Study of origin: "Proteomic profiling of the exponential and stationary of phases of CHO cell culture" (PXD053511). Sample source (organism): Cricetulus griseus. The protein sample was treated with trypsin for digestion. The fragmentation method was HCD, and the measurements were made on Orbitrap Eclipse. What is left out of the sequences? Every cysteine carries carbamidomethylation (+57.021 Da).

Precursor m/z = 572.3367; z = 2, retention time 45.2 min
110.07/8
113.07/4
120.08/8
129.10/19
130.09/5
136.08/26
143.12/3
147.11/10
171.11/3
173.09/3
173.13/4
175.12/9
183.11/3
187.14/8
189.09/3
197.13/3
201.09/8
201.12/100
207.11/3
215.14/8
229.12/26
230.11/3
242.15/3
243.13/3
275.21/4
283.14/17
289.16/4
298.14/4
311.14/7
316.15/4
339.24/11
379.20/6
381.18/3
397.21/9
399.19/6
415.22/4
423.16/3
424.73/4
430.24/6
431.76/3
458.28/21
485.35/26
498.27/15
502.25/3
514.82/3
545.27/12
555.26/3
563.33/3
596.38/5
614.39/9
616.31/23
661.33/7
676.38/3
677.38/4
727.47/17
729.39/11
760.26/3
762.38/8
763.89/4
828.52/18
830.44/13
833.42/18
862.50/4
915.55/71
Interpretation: DISTLEPLKK - medium, 70%; alternatively DLSTIEPLKK - very low, 25%
Assigned peaks, taking the likeliest candidate: 129.10 -> y1-H2O | 130.09 -> y1-NH3 | 147.11 -> y1 | 187.14 -> int TL-CO | 189.09 -> int ST | 197.13 -> int TL-H2O | 201.12 -> a2 | 215.14 -> int TL | 229.12 -> b2 | 243.13 -> int LE | 275.21 -> y2 | 298.14 -> b3-H2O | 316.15 -> b3 | 339.24 -> int PLK | 399.19 -> b4-H2O | 458.28 -> y8²⁺ | 485.35 -> y4 | 514.82 -> y9²⁺ | 563.33 -> precursor-H2O²⁺ | 596.38 -> y5-H2O | 614.39 -> y5 | 727.47 -> y6 | 828.52 -> y7 | 915.55 -> y8